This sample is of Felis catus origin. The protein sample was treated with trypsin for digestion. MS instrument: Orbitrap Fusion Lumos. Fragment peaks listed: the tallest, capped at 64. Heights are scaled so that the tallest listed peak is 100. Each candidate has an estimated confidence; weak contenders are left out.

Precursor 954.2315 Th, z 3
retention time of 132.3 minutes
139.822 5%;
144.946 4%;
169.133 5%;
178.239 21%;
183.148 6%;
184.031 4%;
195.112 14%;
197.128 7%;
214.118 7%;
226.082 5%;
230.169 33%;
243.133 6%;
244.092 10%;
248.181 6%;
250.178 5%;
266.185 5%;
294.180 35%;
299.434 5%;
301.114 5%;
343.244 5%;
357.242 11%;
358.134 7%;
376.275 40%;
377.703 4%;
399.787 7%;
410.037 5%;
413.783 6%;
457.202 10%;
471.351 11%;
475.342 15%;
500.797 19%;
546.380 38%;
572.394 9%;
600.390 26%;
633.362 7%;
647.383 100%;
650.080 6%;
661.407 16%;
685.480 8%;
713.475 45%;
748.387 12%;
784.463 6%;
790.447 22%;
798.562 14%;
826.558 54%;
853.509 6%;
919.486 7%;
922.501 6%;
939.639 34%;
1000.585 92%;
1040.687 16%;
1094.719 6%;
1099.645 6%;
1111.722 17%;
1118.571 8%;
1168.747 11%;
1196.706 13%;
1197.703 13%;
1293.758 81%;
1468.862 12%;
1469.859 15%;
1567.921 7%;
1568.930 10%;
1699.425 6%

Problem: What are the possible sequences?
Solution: LK(tmt)EIIITAGGENVPPVPIEDAVK(tmt) (confident, 99%)

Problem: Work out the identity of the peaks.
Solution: 647.38 y10^2, 1000.59 y7, 1293.76 y10, 826.56 b5, 713.48 b4, 376.28 y1, 546.38 y3, 294.18 int VPP, 939.64 b6, 230.17 cleaved tag, 600.39 b3, 790.45 y5, 500.80 y7^2, 1111.72 b8, 1040.69 b7, 661.41 y4, 475.34 y2, 1469.86 b12 13C, 798.56 a5, 195.11 int PP, 1197.70 y9 13C, 1196.71 y9, 1468.86 b12, 1168.75 b9, 471.35 b2, 357.24 b4^2, 1568.93 b13 13C, 244.09 int EN, 572.39 a3, 685.48 a4, 214.12 int NV, 197.13 int VP, 358.13 int GGEN, 633.36 int PPVPIE, 1567.92 b13, 784.46 b13^2, 243.13 int EI, 1099.65 y8, 413.78 b5^2, 169.13 int VP-28, 301.11 int GEN, 226.08 int EN-18

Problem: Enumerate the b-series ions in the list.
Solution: b2, b3, b4, b5, b6, b7, b8, b9, b12 and b13.

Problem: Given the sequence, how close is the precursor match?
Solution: Referenced to the computed m/z of 954.2315, the error is 0.0 ppm.

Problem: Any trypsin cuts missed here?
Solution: Cleavage was missed after K2, for a total of 1.

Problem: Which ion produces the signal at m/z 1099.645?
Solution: Peak at m/z 1099.645, assigned y8: the last 8 residues (VPIEDAVK), charge 1+.